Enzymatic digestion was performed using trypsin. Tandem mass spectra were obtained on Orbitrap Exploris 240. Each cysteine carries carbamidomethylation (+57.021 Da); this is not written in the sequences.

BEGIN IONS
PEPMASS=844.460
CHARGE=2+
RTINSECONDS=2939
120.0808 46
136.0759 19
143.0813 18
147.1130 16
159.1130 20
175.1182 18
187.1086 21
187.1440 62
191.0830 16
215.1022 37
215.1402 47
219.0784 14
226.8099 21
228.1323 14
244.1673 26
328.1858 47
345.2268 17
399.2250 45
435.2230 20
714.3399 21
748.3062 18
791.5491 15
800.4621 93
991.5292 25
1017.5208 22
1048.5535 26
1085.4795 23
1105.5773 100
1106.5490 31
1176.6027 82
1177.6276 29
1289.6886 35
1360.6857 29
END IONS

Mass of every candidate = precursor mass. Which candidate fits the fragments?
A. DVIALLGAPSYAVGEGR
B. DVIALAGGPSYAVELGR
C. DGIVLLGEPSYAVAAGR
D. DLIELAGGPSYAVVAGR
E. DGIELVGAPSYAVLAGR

DVIALAGGPSYAVELGR (B). A count of matched b and y ions gives 6 for A, 10 for B, 1 for C, 1 for D and 1 for E.

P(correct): 99%
Annotation: 1105.5773 -> y(11)+, 1176.6027 -> y(12)+, 328.1858 -> b(3)+, 399.2250 -> b(4)+, 215.1022 -> b(2)+, 1289.6886 -> y(13)+, 1048.5535 -> y(10)+, 991.5292 -> y(9)+, 187.1086 -> a(2)+, 136.0759 -> imm Y, 175.1182 -> y(1)+, 345.2268 -> y(3)+